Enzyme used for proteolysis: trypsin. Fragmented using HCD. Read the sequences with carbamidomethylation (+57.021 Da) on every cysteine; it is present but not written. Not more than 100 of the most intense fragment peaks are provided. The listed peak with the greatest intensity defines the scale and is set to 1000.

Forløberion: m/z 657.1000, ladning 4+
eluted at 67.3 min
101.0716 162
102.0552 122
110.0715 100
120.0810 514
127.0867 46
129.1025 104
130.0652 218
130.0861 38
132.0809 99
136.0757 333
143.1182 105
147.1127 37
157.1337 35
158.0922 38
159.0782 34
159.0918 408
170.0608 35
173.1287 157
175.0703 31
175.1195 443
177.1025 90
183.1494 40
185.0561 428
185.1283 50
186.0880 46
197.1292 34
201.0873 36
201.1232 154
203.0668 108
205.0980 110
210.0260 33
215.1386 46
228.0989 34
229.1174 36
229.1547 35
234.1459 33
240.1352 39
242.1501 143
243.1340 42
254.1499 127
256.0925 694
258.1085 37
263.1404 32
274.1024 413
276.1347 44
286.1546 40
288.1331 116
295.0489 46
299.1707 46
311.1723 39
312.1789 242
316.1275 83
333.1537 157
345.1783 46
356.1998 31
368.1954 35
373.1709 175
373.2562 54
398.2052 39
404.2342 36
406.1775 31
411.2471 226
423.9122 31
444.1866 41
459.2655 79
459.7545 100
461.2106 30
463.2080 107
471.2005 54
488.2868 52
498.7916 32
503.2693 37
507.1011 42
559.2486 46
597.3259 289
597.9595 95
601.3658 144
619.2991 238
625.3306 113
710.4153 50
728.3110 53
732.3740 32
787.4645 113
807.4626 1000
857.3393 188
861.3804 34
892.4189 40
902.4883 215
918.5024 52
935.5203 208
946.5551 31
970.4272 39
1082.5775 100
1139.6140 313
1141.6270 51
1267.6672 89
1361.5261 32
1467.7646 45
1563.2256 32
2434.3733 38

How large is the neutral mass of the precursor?
Multiplying (m/z − 1.00728) by 4 gives a neutral mass of 2624.371 Da.

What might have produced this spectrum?
DSAVWTGGSILASLQGFQPLWVHR
P(correct): 0.90

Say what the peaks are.
mz,ion
101.0716,Imm-Q
110.0715,Imm-H
120.0810,Imm-F
157.1337,int(LA-28)
158.0922,y1-17
159.0782,int(SA)
159.0918,Imm-W
173.1287,int(SI-28)
175.0703,a2
175.1195,y1
177.1025,int(GF-28)
185.0561,b2-18
185.1283,int(LA)
186.0880,int(QG)
201.1232,int(SI)
203.0668,b2
205.0980,int(GF)
242.1501,int(LQ)
256.0925,b3-18
274.1024,b3
276.1347,int(FQ)
286.1546,int(VW)
288.1331,int(WT)
299.1707,y4^2
312.1789,y2
333.1537,int(QGF)
345.1783,a4
373.1709,b4
404.2342,y6^2
411.2471,y3
459.7545,y7-17^2
559.2486,b5
597.3259,y4
710.4153,y5
807.4626,y6
861.3804,b9
918.5024,y7-17
935.5203,y7
1082.5775,y8
1139.6140,y9
1267.6672,y10
1467.7646,y12

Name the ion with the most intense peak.
m/z 807.4626 is y6: the last 6 residues (PLWVHR), charge 1+.

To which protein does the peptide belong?
Actin-like protein 7A (ACTL7A, Q9Y615), residues 396 to 419.